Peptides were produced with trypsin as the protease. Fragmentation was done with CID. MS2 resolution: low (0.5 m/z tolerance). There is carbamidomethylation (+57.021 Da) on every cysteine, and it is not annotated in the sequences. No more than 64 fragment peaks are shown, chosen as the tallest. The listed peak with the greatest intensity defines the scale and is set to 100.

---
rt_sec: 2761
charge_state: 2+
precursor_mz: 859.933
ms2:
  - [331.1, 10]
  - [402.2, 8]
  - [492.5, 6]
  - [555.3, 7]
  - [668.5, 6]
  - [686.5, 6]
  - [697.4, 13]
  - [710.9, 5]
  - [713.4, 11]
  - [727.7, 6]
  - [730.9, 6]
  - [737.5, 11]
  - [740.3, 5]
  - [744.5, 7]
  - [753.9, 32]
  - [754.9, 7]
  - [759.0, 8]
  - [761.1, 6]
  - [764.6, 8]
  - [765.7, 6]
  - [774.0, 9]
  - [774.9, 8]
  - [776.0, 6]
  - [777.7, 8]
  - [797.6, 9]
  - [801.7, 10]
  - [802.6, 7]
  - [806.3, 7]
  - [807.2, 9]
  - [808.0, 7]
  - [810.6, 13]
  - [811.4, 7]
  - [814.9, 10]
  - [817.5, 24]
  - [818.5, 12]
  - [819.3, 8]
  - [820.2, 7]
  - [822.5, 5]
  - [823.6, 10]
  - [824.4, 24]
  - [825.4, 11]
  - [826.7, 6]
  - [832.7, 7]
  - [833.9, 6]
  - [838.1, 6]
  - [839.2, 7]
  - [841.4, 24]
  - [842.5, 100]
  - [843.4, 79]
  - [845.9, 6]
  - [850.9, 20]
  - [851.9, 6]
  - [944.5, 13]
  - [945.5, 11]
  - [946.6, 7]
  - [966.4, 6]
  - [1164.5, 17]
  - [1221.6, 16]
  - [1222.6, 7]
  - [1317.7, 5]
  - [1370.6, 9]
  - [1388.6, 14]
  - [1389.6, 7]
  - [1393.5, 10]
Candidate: VLLGDGPSYGTDAAAPSK
Match confidence: 99%
Modified residues: none
Elemental formula: C75H119N19O27
Matched intensity: 29%
Cleavages seen: 8 of 17
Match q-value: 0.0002
Precursor neutral mass: 1717.851 Da
Order taken from the database: G4-D5, P7-Y9, G10-A14, P16-K18
Peak labels: 331.1 y3, 402.2 y4, 817.5 y9, 1164.5 y12, 1221.6 y13, 1393.5 y15, 697.4 y15^2, 753.9 y16^2, 810.6 y17^2, 555.3 b6, 1317.7 b14, 1388.6 b15, 1370.6 b15-H2O, 850.9 precursor-H2O^2, 818.5 y9 iso1, 1222.6 y13 iso1, 1389.6 b15 iso1